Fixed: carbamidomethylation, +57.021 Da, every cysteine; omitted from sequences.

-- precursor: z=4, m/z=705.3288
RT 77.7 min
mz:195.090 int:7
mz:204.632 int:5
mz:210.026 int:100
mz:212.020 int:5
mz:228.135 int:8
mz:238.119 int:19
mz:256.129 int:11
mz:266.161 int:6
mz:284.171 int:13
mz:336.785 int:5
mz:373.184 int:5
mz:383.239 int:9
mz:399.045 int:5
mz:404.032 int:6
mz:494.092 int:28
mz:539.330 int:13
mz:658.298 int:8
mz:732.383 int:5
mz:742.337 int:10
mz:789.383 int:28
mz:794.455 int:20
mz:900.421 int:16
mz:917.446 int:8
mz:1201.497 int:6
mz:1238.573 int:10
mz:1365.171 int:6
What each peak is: 284.171 -> y2 | 383.239 -> y3 | 789.383 -> y7 | 917.446 -> y8 | 1238.573 -> y11 | 195.090 -> b2 | 658.298 -> b12++ | 742.337 -> b14++ | 266.161 -> y2-H2O | 900.421 -> y8-NH3 | 238.119 -> internal PAS-H2O | 256.129 -> internal PAS
Leading candidate: HGM[Oxidation]DYQGRVPASPAPGTYQGFSDVHK - 0.90
Modified residues: oxidation on M3 | Molecular formula: C123H180N36O39S | Theoretical neutral mass: 2817.2929 Da | Cleavages seen: 8 of 25 | Measured neutral mass: 2817.286 Da

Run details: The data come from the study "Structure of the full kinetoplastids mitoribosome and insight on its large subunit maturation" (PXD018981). Species listed for the study: Leishmania tarentolae and Trypanosoma cruzi cruzi. Protease used: trypsin. Mass spectrometer used: Q Exactive.